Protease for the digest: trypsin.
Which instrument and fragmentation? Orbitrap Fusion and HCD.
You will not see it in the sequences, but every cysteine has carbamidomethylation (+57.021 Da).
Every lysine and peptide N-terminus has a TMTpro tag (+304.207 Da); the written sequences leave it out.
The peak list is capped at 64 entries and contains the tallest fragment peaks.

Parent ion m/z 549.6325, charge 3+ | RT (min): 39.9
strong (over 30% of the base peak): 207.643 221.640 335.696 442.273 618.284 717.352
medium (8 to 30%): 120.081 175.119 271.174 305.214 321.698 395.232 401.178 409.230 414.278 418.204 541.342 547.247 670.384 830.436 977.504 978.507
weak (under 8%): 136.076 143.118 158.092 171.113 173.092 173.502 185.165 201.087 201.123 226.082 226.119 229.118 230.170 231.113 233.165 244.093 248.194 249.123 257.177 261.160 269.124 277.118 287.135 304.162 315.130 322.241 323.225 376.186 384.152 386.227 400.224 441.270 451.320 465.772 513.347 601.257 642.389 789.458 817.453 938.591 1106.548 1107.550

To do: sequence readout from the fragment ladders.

A neutral mass of 1645.876 Da follows from the precursor at m/z 549.6325 with charge 3+.

The y ions, taken from the C-terminus, build up from water plus a proton (19.018):
y1 175.119: +156.101 = R
y2 304.162: +129.043 = E
y3 418.204: +114.042 = N
y4 547.247: +129.043 = E
y5 618.284: +71.037 = A
y6 717.352: +99.068 = V
y7 830.436: +113.084 = L/I
y8 977.504: +147.068 = F
y9 1106.548: +129.044 = E
Between the last y ion and the whole peptide (MH+): 540.33 = perhaps H + V, after taking off the terminal +304.21 (order unknown)

b series | from N-terminus | start H+ (1.007):
b1 442.273: +441.266 = H with the terminal +304.21
b2 541.342: +99.069 = V
b3 670.384: +129.042 = E
b4 817.453: +147.069 = F

We match the spectrum to HVEFLVAENER, calculated mass 1645.875 Da. The masses do not tell L from I, so that choice is not read from the ladders.

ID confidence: 0.99
Assignments: 120.081 imm F, 143.118 int(VA-CO), 158.092 y1-NH3, 171.113 int(VA), 173.092 int(AE-CO), 175.119 y1, 201.087 int(AE), 201.123 int(VE-CO), 221.640 b1++, 226.082 int(EN-H2O), 229.118 int(VE), 233.165 int(FL-CO), 244.093 int(EN), 249.123 int(EF-CO), 261.160 int(FL), 271.174 b2++, 277.118 int(EF), 287.135 y2-NH3, 304.162 y2, 305.214 intact tag, 315.130 int(AEN), 335.696 b3++, 376.186 int(VEF), 400.224 b4-H2O++, 401.178 y3-NH3, 409.230 b4++, 414.278 a1, 418.204 y3, 442.273 b1, 465.772 b5++, 513.347 a2, 541.342 b2, 547.247 y4, 601.257 y5-NH3, 618.284 y5, 642.389 a3, 670.384 b3, 717.352 y6, 789.458 a4, 817.453 b4, 830.436 y7, 977.504 y8, 978.507 y8 M+1, 1106.548 y9, 1107.550 y9 M+1